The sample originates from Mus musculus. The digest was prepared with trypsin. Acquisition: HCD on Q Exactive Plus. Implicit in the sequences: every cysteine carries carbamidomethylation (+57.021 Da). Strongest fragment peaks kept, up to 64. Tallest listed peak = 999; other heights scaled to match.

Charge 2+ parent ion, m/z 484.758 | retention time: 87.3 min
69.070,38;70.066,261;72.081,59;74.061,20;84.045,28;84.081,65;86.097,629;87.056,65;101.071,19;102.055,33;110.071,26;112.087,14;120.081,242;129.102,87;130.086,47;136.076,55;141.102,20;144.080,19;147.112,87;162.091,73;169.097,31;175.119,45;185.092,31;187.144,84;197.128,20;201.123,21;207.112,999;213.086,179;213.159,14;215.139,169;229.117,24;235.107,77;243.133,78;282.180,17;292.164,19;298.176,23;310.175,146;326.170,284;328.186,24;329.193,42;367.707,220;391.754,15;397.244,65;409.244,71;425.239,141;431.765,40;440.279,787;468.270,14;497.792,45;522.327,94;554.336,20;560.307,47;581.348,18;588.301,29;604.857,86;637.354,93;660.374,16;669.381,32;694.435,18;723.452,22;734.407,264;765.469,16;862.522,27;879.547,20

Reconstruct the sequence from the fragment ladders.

The 2+ precursor ion, m/z 484.758, has neutral mass 967.501 Da.

Here is the y series, read from the C-terminus and starting from water plus a proton (19.018):
y1 147.112: +128.094 = K
y2 310.175: +163.063 = Y
y3 409.244: +99.069 = V
y4 522.327: +113.083 = L/I
y5 637.354: +115.027 = D
y6 734.407: +97.053 = P
The gap from the last y ion to the whole peptide (MH+) is 234.10, which corresponds to tentatively A + Y, or F + S, or H + P, order unknown

Putting the steps together: {234.10}PDLVYK. This is not a full sequence. L = Leu or Ile.

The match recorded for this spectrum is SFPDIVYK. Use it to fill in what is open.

Gap 234.10 -> SF (234.100)
Peptide mass: 967.501 Da (calculated).

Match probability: 0.99
Labelled peaks: 207.112 [a2], 86.097 [Imm-L/I], 326.170 [internal PDI], 734.407 [y6], 70.066 [Imm-P], 120.081 [Imm-F], 367.707 [y6++], 213.086 [internal PD], 310.175 [y2], 425.239 [internal PDIV], 522.327 [y4], 637.354 [y5], 147.112 [y1], 129.102 [y1-H2O], 235.107 [b2], 409.244 [y3], 84.081 [Imm-K-NH3], 72.081 [Imm-V], 136.076 [Imm-Y], 130.086 [y1-NH3], 185.092 [internal PD-CO], 588.301 [internal PDIVY], 328.186 [internal DIV], 229.117 [internal DI], 201.123 [internal DI-CO], 292.164 [y2-H2O], 213.159 [internal IV]